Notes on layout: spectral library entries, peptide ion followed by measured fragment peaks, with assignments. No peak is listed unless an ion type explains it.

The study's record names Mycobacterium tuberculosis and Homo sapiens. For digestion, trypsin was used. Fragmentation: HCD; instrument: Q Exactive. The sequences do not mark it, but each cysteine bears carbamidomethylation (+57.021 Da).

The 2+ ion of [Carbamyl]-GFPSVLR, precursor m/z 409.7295
<pre>
101.0349:13 (b1);
112.0873:16 (imm(R-NH3));
120.0810:1000 (imm(F));
157.0971:41 (int(PS-CO));
158.0923:50 (y1-NH3);
159.1128:98 (int(SV-CO));
167.0816:32 (int(PS-H2O));
175.1189:202 (y1);
185.0922:56 (int(PS));
185.1644:12 (int(VL-CO));
187.1077:49 (int(SV));
213.1596:11 (int(VL));
248.1027:12 (b2);
266.1501:40 (int(PSV-H2O));
271.1768:52 (y2-NH3);
284.1604:53 (int(PSV));
286.1815:172 (y5(2+));
288.2029:30 (y2);
370.2457:11 (y3-NH3);
387.2713:75 (y3);
397.2455:13 (int(PSVL));
456.2924:13 (y4-H2O);
457.2806:15 (y4-NH3);
474.3034:368 (y4);
553.3458:30 (y5-H2O);
554.3314:30 (y5-NH3);
571.3562:493 (y5);
644.3356:11 (b6)
</pre>
Match confidence: 85%